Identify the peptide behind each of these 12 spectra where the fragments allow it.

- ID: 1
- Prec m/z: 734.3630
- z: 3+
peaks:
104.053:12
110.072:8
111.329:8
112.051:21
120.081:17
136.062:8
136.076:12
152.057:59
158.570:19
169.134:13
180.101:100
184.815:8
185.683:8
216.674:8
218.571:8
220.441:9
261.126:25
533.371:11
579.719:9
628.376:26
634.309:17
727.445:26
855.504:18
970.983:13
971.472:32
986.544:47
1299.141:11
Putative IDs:
  LM(+15.99)TEFNYNSVMQVPRVEK | 90%
Chemical formula: C96H153N25O30S2
Explained intensity: 36%
From protein: Large ribosomal subunit protein uL5 (rplE, P62401)
Organism: Escherichia coli
Measured neutral mass: 2200.067 Da
Order taken from the database: L1-M2, T3-V10, P14-K18
Ion assignments: immonium M (104.053); immonium F (120.081); immonium Y (136.076); b2 (261.126); y5 (628.376); y6 (727.445); y7 (855.504); y16^2 (970.983); y8 (986.544)

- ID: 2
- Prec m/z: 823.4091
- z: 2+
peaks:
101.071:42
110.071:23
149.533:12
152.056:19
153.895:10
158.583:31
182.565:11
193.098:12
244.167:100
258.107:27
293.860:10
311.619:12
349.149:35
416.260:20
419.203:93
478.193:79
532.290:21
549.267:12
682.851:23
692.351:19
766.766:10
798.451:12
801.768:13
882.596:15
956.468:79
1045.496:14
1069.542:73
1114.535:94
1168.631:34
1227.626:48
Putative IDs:
  GYQEVITYSFVDPK | 90%
Chemical formula: C77H112N16O24
Explained intensity: 59%
From protein: Phenylalanine--tRNA ligase beta subunit (pheT, Q8XE32)
Organism: Escherichia coli
Measured neutral mass: 1644.804 Da
Order taken from the database: G1-Q3, T7-Y8, S9-D12, P13-K14
Ion assignments: immonium Q (101.071); a2 (193.098); y2 (244.167); int(QE) (258.107); b3 (349.149); y7-18^2 (419.203); b4 (478.193); y6 (692.351); y8 (956.468); y9 (1069.542); y10 (1168.631)

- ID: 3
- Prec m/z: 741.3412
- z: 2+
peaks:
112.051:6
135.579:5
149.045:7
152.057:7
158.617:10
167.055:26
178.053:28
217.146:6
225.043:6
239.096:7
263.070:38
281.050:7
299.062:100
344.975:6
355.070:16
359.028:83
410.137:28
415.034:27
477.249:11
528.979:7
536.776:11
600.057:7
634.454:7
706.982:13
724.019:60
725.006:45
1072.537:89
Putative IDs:
  M(+15.99)DFPQQLEAC(+57.02)VK | 90%
Chemical formula: C63H100N16O21S2
Explained intensity: 27%
From protein: Farnesyl diphosphate synthase (ispA, P22939)
Organism: Escherichia coli
Measured neutral mass: 1480.668 Da
Order taken from the database: M1-D2, P4-E8, A9-K12
Ion assignments: b2 (263.070); b3 (410.137); y4 (477.249); y9^2 (536.776); y9 (1072.537)

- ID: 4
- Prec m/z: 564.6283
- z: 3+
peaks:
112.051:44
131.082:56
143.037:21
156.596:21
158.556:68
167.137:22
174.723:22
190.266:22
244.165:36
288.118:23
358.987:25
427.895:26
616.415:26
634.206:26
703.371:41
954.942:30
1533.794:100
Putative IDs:
  SAESQQRDKVATFPK | 60%
Measured neutral mass: 1690.863 Da
Ion assignments: a2 (131.082); y2 (244.165); b3 (288.118); y13 (1533.794)

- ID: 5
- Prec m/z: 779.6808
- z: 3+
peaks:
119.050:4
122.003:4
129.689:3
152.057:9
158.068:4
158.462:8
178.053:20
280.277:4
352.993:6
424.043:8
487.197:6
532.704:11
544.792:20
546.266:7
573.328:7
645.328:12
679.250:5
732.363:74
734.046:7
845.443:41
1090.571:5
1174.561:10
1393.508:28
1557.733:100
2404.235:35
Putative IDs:
  MDM(+15.99)REPQC(+57.02)VDDVLSVDANAR | 55%
  M(+15.99)DMREPQC(+57.02)VDDVLSVDANAR | 35%
The site of the modification is ambiguous.
From protein: 1-deoxy-D-xylulose 5-phosphate reductoisomerase (dxr, P45568)
Organism: Escherichia coli
Measured neutral mass: 2336.021 Da
Ion assignments, taking the likeliest candidate: b8^2 (532.704); y5 (546.266); y6 (645.328); b5 (679.250); y7 (732.363); y8 (845.443); y11 (1174.561); b11 (1393.508)

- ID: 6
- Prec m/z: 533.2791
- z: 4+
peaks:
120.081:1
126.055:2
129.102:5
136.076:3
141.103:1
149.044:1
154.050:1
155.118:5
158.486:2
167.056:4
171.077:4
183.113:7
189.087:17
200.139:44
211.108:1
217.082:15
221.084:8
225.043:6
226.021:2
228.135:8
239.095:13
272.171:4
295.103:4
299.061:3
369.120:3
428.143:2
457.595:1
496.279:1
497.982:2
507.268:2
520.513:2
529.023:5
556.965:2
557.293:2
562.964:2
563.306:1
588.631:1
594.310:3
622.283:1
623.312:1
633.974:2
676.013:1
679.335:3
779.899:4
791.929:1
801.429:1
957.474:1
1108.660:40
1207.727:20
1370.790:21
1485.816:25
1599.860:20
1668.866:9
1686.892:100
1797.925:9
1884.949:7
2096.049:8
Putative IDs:
  NLSESNDYVPRPASRPVTK | 90%
Chemical formula: C91H148N28O31
Explained intensity: 73%
From protein: tRNA (guanine-N(7)-)-methyltransferase (trmB, P0A8I6)
Organism: Escherichia coli
Measured neutral mass: 2129.087 Da
Order taken from the database: N1-L2, S3-E4, P10-K19
Ion assignments: y1-18 (129.102); immonium Y (136.076); int(SE-28) (189.087); a2 (200.139); b2-17 (211.108); int(SE) (217.082); b2 (228.135); prec-17^4 (529.023); y15^3 (562.964); y10 (1108.660); y11 (1207.727); y12 (1370.790); y13 (1485.816); y14 (1599.860); y15 (1686.892); y16-18 (1797.925); y17-18 (1884.949)

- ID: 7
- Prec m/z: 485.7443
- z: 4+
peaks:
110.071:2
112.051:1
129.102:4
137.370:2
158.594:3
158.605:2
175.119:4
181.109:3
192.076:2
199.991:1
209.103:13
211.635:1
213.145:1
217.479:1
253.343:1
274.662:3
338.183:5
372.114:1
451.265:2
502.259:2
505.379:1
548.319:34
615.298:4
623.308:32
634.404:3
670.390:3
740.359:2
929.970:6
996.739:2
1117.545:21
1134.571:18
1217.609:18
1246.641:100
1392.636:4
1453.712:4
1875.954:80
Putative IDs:
  SGGGVRRGFEGGQM(+15.99)PLYR | 90%
Chemical formula: C82H130N28O25S
Explained intensity: 28%
From protein: Large ribosomal subunit protein uL15 (rplO, P66072)
Organism: Escherichia coli
Measured neutral mass: 1938.948 Da
Order taken from the database: S1-E10
Ion assignments: y1 (175.119); y4^2 (274.662); y2 (338.183); y3 (451.265); b10^2 (502.259); y4 (548.319); b13^2 (623.308); b12 (1117.545); b14 (1392.636)

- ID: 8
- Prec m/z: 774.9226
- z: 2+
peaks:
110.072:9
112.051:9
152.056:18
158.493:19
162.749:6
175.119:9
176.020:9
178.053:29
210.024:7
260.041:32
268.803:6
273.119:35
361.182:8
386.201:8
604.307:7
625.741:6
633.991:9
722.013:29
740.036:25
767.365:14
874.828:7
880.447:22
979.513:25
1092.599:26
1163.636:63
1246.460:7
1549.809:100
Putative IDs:
  SANIALVLYKDGER | 99%
Chemical formula: C68H113N19O22
Explained intensity: 40%
From protein: Large ribosomal subunit protein uL2 (rplB, P60424)
Organism: Escherichia coli
Measured neutral mass: 1547.831 Da
Order taken from the database: S1-N3, K10-D11, G12-E13
Ion assignments: y1 (175.119); b3 (273.119); y3 (361.182); b4 (386.201); y5 (604.307); y6 (767.365); y7 (880.447); y8 (979.513); y9 (1092.599); y10 (1163.636)

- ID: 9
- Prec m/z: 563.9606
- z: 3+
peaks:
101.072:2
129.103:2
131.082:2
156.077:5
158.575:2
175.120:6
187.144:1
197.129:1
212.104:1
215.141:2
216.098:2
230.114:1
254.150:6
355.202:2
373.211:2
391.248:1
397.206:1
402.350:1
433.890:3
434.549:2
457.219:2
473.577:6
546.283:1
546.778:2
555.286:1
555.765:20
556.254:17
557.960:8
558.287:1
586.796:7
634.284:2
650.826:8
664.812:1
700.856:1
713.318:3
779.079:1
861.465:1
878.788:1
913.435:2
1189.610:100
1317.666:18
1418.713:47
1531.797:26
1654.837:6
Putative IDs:
  GTLTQPGKNSPYRDR | 99%
Chemical formula: C71H116N24O24
Explained intensity: 77%
From protein: Glutamine--tRNA ligase (glnS, Q8X9H8)
Organism: Escherichia coli
Measured neutral mass: 1688.860 Da
Order taken from the database: G1-T2, G7-N9, S10-R13
Ion assignments: immonium Q (101.072); a2 (131.082); y1 (175.120); int(TL-28) (187.144); int(TL-18) (197.129); int(TQ-18) (212.104); int(TL) (215.141); int(TQ) (230.114); b3-18 (254.150); b4-18 (355.202); b4 (373.211); y6^2 (397.206); y12^3 (473.577); y9^2 (546.778); prec-18^3 (557.960); prec-17^3 (558.287); y10-17^2 (586.796); y11-17^2 (650.826); b13^2 (700.856); y10 (1189.610); y11 (1317.666); y12 (1418.713); y13 (1531.797)

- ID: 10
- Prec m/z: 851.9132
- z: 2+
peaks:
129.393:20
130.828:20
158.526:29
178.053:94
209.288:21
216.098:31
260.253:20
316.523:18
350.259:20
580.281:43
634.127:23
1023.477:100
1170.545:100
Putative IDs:
  FGISQFSEQVNYQR | 60%
Measured neutral mass: 1701.812 Da
Ion assignments: int(SQ) (216.098); y4 (580.281); y8 (1023.477); y9 (1170.545)

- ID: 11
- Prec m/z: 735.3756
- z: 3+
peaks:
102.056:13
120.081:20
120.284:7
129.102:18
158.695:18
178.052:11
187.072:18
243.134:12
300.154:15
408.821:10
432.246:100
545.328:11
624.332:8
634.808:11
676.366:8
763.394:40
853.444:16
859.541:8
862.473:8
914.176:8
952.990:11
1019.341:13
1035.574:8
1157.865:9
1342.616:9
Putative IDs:
  DALEAAGLKADSAEVSMIPSTK | 90%
Chemical formula: C93H158N24O35S
Explained intensity: 62%
From protein: Probable transcriptional regulatory protein YebC (yebC, P67176)
Organism: Escherichia coli
Measured neutral mass: 2203.105 Da
Order taken from the database: D1-A2, E4-E14, P19-K22
Ion assignments: immonium E (102.056); y1-18 (129.102); b2 (187.072); int(LE) (243.134); b3 (300.154); y4 (432.246); y5 (545.328); y6 (676.366); y7 (763.394); y8 (862.473); y19^2 (952.990)

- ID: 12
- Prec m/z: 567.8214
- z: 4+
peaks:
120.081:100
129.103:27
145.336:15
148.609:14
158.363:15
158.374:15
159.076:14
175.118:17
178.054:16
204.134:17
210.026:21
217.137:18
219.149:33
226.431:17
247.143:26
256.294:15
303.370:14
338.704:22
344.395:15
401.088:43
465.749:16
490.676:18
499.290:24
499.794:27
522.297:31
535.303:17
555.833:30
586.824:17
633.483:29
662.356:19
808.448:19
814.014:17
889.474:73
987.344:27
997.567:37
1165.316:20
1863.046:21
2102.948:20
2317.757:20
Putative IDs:
  TM(+15.99)KLTIPEVELPNAELLGKR | 90%
Chemical formula: C100H174N26O31S
Explained intensity: 27%
From protein: ATP-dependent RNA helicase DeaD (deaD, Q8XA87)
Organism: Escherichia coli
Measured neutral mass: 2267.256 Da
Order taken from the database: T1-I6, P7-E8, V9-E10, P12-K19
Ion assignments: y1 (175.118); b8^2 (465.749); y9^2 (499.290); y9^2 iso1 (499.794); y14^3 (522.297); y10^2 (555.833); b16-18^2 (889.474); y9 (997.567)

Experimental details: Organism of origin: Escherichia coli. The peptides result from digestion with trypsin. Tandem mass spectra were obtained on Q Exactive Plus. Processing: isotope clusters collapsed and converted to charge 1; other peaks left as measured.